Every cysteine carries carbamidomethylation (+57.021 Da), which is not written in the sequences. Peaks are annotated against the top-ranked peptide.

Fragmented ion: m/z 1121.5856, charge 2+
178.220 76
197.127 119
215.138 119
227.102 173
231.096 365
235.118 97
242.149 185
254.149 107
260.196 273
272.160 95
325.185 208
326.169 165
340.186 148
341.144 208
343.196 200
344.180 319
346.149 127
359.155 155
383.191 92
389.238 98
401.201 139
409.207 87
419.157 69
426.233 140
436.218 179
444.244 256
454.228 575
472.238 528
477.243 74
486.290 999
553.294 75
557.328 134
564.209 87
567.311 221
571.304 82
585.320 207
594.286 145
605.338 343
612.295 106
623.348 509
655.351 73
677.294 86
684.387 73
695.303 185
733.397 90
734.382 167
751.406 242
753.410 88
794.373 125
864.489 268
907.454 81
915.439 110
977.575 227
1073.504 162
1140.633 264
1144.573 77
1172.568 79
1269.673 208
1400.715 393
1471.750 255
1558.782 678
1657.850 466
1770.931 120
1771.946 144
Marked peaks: 486.29: y4, 1558.78: y13, 454.23: b5-H2O, 472.24: b5, 623.35: y5, 1657.85: y14, 1400.72: y11, 231.10: internal TE, 605.34: y5-H2O, 344.18: internal ITE, 260.20: y2, 864.49: y7, 1140.63: y9, 444.24: a5, 1471.75: y12, 751.41: y6, 977.58: y8, 567.31: b6-H2O, 325.19: b4-H2O, 1269.67: y10, 585.32: b6, 343.20: b4, 242.15: b3, 227.10: internal PE, 734.38: y6-NH3, 326.17: internal ITE-H2O, 340.19: internal PEI, 1771.95: y15 M+1, 401.20: internal GITE, 557.33: a6, 1770.93: y15, 215.14: internal IT, 197.13: internal IT-H2O, 254.15: internal GIT-H2O, 389.24: y3, 235.12: internal HP, 272.16: internal GIT, 733.40: y6-H2O, 753.41: b8-H2O, 477.24: internal HPEI, 684.39: b7, 419.16: internal SAME
Candidates, best first: {"AGITEIVSAMEYLIQHPEIK": "99%"}
PTMs: none; Theoretical neutral mass: 2241.1715 Da; Precursor mass error: -6.6 ppm; Matched intensity: 80%; Cleavages seen: 16 of 19; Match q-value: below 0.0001; Protein match: Peptidase T (pepT, A5FHU2); Taxon: Flavobacterium johnsoniae; Order not shown by the fragments: A1-I3, I19-K20

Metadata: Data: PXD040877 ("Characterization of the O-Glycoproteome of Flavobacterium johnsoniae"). Origin (species): Flavobacterium johnsoniae UW101. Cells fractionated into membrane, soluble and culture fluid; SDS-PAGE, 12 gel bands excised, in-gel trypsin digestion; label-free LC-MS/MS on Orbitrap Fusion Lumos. Sample details: strain: UW101; material: soluble fraction; extract: SDS-PAGE gel bands, trypsin digest. Enzyme used for proteolysis: trypsin. The mass spectrometer used for acquisition was Orbitrap Fusion Lumos.